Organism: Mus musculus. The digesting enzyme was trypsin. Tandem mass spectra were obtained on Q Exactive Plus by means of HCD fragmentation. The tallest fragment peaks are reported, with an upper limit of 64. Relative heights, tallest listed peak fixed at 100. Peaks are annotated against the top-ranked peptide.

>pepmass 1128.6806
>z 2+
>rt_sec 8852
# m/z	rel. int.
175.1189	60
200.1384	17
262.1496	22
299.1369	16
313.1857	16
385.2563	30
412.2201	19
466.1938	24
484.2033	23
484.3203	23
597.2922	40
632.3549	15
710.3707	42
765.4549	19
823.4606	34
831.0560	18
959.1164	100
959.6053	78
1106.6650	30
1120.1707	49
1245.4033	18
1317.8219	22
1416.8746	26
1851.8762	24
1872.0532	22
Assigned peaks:
175.1189	y1
385.2563	y3
484.3203	y4
959.1164	y18++
484.2033	b5
597.2922	b6
710.3707	b7
823.4606	b8
1317.8219	y12-NH3
1416.8746	y13-NH3
466.1938	b5-H2O
1120.1707	p-NH3++
Candidate peptides: {"(-17.03)-QLDSGLLLVTGPLVINRVPLR": "90%"}
Mass error: +4.5 ppm | Backbone bonds with an ion: 8 of 20 | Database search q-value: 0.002 | Source protein: Large ribosomal subunit protein eL6 (Rpl6, P47911) | Taxon: Mus musculus | Order taken from the database: Q1-D3, S4-G5, V9-R17, P19-L20